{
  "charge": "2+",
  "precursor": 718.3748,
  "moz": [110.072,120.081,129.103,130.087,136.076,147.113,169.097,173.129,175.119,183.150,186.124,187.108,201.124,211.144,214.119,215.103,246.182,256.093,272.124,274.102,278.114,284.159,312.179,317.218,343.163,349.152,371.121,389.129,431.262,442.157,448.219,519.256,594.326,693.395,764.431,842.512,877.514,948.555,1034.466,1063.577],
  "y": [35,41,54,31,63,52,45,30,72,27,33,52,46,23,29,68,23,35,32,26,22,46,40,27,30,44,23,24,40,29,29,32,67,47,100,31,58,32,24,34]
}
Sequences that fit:
1. VDGTDALAVYNAVK: 0.99
Modified residues: none | Molecular formula: C63H102N16O22 | Mass error: -0.3 ppm | Matched intensity: 60% | Backbone bonds with an ion: 12 of 13 | Observed mass: 1434.735 Da
Fragment assignments: y1-H2O at 129.103; y1-NH3 at 130.087; Imm-Y at 136.076; y1 at 147.113; a2 at 187.108; b2 at 215.103; y2 at 246.182; DGT-H2O internal at 256.093; b3 at 272.124; DGT internal at 274.102; YN internal at 278.114; y3 at 317.218; YNA internal at 349.152; DGTD internal at 389.129; y4 at 431.262; AVYN internal at 448.219; y5 at 594.326; y6 at 693.395; y7 at 764.431; y8 at 877.514; y9 at 948.555; y10 at 1063.577

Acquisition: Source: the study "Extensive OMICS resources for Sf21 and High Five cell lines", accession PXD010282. The study covers Spodoptera frugiperda and Trichoplusia ni. Sample conditions: strain: Sf21; material: cells; extract: tryptic peptides, high pH reversed-phase prefractionated; method: MaxQuant Andromeda peak list, HCD FTMS. The proteins had been digested by trypsin. The software merged each recognised isotope cluster into one peak at charge 1.